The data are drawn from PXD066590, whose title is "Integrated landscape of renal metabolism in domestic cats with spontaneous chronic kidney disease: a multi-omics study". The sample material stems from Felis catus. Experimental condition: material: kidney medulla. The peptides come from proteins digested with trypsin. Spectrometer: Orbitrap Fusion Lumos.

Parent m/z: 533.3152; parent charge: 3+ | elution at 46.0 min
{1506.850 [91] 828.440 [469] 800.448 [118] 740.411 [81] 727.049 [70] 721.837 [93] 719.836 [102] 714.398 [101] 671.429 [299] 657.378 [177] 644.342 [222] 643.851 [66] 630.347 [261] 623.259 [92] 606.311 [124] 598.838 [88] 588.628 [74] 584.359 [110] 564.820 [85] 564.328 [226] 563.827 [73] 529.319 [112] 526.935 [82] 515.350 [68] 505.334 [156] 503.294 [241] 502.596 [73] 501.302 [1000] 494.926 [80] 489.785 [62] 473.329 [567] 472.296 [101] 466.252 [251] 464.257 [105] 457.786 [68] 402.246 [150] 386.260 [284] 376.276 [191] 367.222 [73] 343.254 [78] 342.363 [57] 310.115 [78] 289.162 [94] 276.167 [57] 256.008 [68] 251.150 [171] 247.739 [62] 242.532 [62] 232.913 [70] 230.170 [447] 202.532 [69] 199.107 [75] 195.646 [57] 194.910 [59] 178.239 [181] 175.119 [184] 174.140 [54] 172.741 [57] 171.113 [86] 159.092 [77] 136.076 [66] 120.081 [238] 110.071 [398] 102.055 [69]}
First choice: [TMT6plex]-LEGQGNVPTPK[TMT6plex] 0.99
Chemical formula: C65[13C]8H122N16[15N]2O21 | Mass error: -0.2 ppm | Matched intensity: 29% | Observed mass: 1596.924 Da | Order taken from the database: P8-T9
Peak labels:
  102.06 immonium E
  230.17 tag ion
  343.25 b1
  376.28 y1
  472.30 b2
  473.33 y2
  529.32 b3
  563.83 y9 2+
  657.38 b4
  671.43 y4
  714.40 b5
  800.45 a6
  828.44 b6